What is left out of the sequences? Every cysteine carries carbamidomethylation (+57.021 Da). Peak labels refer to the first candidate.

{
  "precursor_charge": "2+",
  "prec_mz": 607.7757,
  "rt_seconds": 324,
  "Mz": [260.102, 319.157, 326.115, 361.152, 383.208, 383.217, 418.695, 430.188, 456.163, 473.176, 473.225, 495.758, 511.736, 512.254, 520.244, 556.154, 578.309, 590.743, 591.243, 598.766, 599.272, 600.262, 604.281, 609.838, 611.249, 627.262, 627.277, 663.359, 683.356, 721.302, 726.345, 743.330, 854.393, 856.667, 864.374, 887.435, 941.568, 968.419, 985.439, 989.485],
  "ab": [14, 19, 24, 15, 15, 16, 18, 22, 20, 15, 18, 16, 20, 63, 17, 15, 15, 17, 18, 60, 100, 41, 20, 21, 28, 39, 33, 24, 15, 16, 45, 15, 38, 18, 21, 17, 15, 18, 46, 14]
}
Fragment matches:
383.217,y3 +HAR
512.254,y4 +E
627.277,y5 +D
726.345,y6 +V
854.393,y7 +Q
985.439,y8 +M
361.152,b3 +QTM
418.695,y7-H2O++
968.419,y8-NH3
598.766,p-H2O++
599.272,p-NH3++
Candidate sequences:
1. QTMQVDEHAR [very high]
Modified residues: none | Chemical formula: C48H79N17O18S | Precursor error: -11.6 ppm | Cleavages seen: 6 of 9 | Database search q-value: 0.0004 | Residues the ladder does not order: Q1-T2, H8-R10

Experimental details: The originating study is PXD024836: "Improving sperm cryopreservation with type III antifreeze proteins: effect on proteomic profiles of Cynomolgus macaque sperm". Proteolysis: trypsin. Instrument = timsTOF Pro.